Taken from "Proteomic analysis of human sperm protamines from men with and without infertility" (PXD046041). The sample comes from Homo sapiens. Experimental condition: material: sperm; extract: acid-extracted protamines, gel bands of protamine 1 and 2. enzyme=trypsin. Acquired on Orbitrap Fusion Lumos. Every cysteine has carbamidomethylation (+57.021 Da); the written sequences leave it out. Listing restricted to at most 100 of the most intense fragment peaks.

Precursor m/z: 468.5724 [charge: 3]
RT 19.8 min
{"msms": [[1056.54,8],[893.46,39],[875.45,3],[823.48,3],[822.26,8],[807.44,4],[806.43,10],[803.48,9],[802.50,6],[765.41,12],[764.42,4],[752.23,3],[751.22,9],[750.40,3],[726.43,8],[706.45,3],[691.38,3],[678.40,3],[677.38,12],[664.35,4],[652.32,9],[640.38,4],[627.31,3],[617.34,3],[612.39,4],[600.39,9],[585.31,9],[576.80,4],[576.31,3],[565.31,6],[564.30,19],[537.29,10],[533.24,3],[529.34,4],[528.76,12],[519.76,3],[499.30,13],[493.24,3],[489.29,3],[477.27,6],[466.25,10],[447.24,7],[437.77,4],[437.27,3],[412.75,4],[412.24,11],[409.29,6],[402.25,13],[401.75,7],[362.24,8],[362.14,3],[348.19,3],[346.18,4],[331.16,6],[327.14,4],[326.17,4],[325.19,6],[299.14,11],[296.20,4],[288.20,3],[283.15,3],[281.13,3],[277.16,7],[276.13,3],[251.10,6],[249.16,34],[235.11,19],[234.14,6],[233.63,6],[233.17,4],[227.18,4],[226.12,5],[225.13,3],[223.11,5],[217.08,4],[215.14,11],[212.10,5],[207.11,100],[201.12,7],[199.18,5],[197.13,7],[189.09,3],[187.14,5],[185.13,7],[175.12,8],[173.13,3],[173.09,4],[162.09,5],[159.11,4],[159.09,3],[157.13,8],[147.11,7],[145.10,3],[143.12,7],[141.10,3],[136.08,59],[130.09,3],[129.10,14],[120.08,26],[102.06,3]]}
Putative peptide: SFLYSELSN(+0.98)KSK
Posterior probability: 99%
Runners-up: none close
Modifications: deamidation on N9; Elemental formula: C63H98N14O22; Theoretical neutral mass: 1402.6980 Da; Explained intensity: 56%; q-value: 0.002; Source protein: A-kinase anchor protein 4 (AKAP4, Q5JQC9); Position in protein: 300-311; Protein's organism: Homo sapiens; Order taken from the database: S1-F2
Fragment ions: 147.11 -> y1, 234.14 -> y2, 362.24 -> y3, 477.27 -> y4, 564.30 -> y5, 677.38 -> y6, 806.43 -> y7, 893.46 -> y8, 447.24 -> y8 2+, 1056.54 -> y9, 528.76 -> y9 2+, 585.31 -> y10 2+, 235.11 -> b2, 348.19 -> b3, 129.10 -> y1-H2O, 130.09 -> y1-NH3, 875.45 -> y8-H2O, 519.76 -> y9-H2O 2+, 576.31 -> y10-H2O 2+, 207.11 -> a2, 173.13 -> internal-LS-CO, 189.09 -> internal-SE-CO, 201.12 -> internal-LS, 217.08 -> internal-SE, 223.11 -> internal-YS-CO, 249.16 -> internal-LY-CO, 251.10 -> internal-YS, 277.16 -> internal-LY, 331.16 -> internal-SN(+0.98)K, 102.06 -> immonium E, 120.08 -> immonium F, 136.08 -> immonium Y, 576.80 -> y10-H2O 2+ isotope